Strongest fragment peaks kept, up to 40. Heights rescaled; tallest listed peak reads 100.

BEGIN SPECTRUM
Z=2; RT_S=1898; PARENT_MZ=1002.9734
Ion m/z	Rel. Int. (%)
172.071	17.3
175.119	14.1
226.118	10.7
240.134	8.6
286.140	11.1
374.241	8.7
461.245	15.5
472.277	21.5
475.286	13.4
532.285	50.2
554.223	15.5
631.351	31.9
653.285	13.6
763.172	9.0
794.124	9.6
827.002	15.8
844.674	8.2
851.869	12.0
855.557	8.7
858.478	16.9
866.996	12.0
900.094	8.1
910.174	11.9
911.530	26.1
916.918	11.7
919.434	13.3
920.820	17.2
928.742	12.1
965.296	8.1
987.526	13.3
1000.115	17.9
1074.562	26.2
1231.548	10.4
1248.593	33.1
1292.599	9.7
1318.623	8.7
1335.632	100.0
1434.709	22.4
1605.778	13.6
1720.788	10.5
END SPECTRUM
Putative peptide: GNIDGNVSC(pam)SENLVANTAR [90%]
Calculated mass: 2003.9331 Da; Error: -0.4 ppm; Explained intensity: 59%; Protein: PHD finger protein 3 (PHF3, Q92576); Taxon: Homo sapiens; Measured neutral mass: 2003.932 Da; Residues the ladder does not order: G1-N2, G5-N6, N12-L13, N16-A18
Peaks accounted for:
- 172.071: b2
- 175.119: y1
- 286.140: internal IDG
- 461.245: y4
- 532.285: y5
- 554.223: b6-NH3
- 631.351: y6
- 653.285: b7-NH3
- 858.478: y8
- 987.526: y9
- 1074.562: y10
- 1248.593: y11
- 1318.623: y12-NH3
- 1335.632: y12
- 1434.709: y13
- 1605.778: y15
- 1720.788: y16

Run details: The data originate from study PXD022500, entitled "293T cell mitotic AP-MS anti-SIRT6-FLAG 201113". Organism(s): Homo sapiens. The study asks how SIRT6 and the anaphase-promoting complex (APC/C) regulate each other during mitosis. HEK293T cells stably expressing FLAG-tagged SIRT6 or an empty vector were arrested in mitosis with paclitaxel, and anti-FLAG immunoprecipitates were analysed by affinity purification mass spectrometry to find SIRT6 interaction partners. The sample: strain: HEK293T; material: cells; treatment: paclitaxel (mitotic arrest); time: mitosis; medium: DMEM with 10% fetal bovine serum; extract: anti-FLAG immunoprecipitation, in-gel digest. Peptides were generated by digestion with trypsin. Spectra from Q Exactive HF, fragmentation method HCD.